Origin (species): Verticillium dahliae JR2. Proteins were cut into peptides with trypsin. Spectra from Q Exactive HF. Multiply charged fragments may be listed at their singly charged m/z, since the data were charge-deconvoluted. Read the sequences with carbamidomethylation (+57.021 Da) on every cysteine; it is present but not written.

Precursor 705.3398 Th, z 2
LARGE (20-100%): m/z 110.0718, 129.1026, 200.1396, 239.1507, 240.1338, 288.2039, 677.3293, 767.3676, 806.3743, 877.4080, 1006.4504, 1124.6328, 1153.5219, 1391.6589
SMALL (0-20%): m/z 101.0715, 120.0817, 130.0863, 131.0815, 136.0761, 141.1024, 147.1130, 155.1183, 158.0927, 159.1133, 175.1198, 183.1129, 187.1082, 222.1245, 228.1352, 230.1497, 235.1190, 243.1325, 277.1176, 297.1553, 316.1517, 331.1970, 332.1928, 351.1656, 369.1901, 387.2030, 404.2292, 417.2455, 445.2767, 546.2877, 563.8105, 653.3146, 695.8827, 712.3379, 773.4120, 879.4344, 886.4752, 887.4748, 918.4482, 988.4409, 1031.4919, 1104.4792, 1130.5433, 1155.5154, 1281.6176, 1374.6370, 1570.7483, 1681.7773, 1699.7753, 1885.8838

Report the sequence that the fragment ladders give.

Given a precursor m/z of 705.3398 and a charge of 2+, the neutral mass equals 1408.665 Da.

y series, C-terminal end first, starting from the mass of water plus a proton (19.018):
y1 175.1198: +156.1020 = R
y2 288.2039: +113.0841 = L/I
y3 417.2455: +129.0416 = E
y4 546.2877: +129.0422 = E
y5 677.3293: +131.0416 = M
y6 806.3743: +129.0450 = E
y7 877.4080: +71.0337 = A
y8 1006.4504: +129.0424 = E
y9 1153.5219: +147.0715 = F
y10 1281.6176: +128.0957 = K
MH+ minus the last y ion: 128.05 = Q

The assignment is QKFEAEMEEIR, and calculation gives its mass as 1408.666 Da. The ladders do not distinguish L from I.

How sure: high, 99%
Annotation: a1 = 101.0715, immonium F = 120.0817, y1-17 = 158.0927, y1 = 175.1198, b2-18 = 239.1507, b2-17 = 240.1338, int(EI) = 243.1325, int(FE) = 277.1176, y2 = 288.2039, b3-17 = 387.2030, b3 = 404.2292, y3 = 417.2455, y4 = 546.2877, y5 = 677.3293, y6 = 806.3743, y7 = 877.4080, y8-18 = 988.4409, y8 = 1006.4504, b9-18 = 1104.4792, y9 = 1153.5219, y10 = 1281.6176